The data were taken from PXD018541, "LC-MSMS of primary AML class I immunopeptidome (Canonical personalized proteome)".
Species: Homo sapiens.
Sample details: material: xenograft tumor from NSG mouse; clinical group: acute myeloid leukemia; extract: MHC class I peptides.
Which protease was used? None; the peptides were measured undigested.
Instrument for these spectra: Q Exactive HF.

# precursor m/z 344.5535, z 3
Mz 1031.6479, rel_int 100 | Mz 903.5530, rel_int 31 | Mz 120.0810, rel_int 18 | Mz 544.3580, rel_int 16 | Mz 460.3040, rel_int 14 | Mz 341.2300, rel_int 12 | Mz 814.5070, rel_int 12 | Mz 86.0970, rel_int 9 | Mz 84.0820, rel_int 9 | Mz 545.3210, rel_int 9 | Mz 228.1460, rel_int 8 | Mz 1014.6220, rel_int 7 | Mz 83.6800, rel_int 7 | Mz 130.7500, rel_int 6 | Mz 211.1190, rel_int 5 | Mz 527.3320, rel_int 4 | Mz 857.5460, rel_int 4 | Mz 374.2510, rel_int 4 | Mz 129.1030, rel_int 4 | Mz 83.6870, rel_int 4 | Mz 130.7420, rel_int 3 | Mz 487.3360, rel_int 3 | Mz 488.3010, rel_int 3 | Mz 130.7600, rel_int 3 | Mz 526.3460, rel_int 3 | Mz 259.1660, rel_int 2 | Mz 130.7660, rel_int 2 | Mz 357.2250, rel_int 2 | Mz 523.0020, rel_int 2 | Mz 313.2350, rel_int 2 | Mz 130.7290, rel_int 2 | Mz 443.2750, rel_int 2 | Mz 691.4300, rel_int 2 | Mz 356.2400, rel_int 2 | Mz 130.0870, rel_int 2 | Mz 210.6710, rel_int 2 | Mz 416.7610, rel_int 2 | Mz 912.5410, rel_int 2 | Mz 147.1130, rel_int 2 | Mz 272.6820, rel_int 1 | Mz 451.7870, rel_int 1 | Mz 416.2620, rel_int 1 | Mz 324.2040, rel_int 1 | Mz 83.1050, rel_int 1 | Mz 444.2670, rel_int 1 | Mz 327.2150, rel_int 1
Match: ARLFGIRAK (0.99)
Modifications: none | Chemical formula: C47H82N16O10 | Monoisotopic mass: 1030.6400 Da | Mass error: -1.3 ppm | Intensity explained: 74% | Bonds covered: 7 of 8 | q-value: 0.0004 | Order not fixed by the main ion series: A1-R2
What each peak is:
y1	147.1130
y3	374.2510
y4	487.3360
y5	544.3580
y5 2+	272.6820
y6	691.4300
b2	228.1460
b3	341.2300
b4	488.3010
b5	545.3210
b7	814.5070
b8 2+	443.2750
y1-H2O	129.1030
y1-NH3	130.0870
y3-H2O	356.2400
y3-NH3	357.2250
y5-NH3	527.3320
b2-NH3	211.1190
b3-NH3	324.2040
a3	313.2350
a4	460.3040
parent	1031.6479
int. GIR	327.2150
immonium K-NH3	84.0820
immonium L/I	86.0970
immonium F	120.0810